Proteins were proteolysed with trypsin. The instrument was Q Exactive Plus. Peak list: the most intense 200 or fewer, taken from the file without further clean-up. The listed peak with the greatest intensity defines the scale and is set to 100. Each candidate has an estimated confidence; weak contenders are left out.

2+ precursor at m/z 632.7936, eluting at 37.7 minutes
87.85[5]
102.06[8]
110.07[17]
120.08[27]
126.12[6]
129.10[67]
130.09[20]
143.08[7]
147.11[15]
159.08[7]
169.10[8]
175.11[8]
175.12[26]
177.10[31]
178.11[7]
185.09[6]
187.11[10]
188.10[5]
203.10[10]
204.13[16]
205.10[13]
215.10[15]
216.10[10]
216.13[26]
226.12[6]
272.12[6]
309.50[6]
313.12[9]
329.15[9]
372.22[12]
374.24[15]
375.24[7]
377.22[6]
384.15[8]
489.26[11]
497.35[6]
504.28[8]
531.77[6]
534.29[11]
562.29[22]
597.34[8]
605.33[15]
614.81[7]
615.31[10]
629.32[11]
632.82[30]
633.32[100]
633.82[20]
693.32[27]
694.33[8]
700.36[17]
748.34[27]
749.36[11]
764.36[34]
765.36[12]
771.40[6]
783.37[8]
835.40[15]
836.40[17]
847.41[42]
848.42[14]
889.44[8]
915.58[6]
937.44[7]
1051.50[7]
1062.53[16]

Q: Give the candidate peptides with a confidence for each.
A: VDNTAAGM(+15.99)N(+0.98)GLGK [0.99]

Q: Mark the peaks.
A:
ion	m/z
y1-H2O	129.10
y8	764.36
y7	693.32
y1-NH3	130.09
y8-CH4SO	700.36
y2	204.13
b2	215.10
y1	147.11
y4	374.24
y9	835.40
y8 13C	765.36
y7-CH4SO	629.32
y5	489.26
a2	187.11
b3	329.15
y4 13C	375.24
y9-CH4SO	771.40

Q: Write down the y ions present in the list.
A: y1, y2, y4, y5, y7, y8 and y9.

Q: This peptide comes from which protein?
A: Exocyst complex component EXO70B1 (EXO70B1, Q9FGH9), residues 522 to 534.

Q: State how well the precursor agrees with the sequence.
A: By calculation the m/z is 632.7955, which means an error of -3.1 ppm.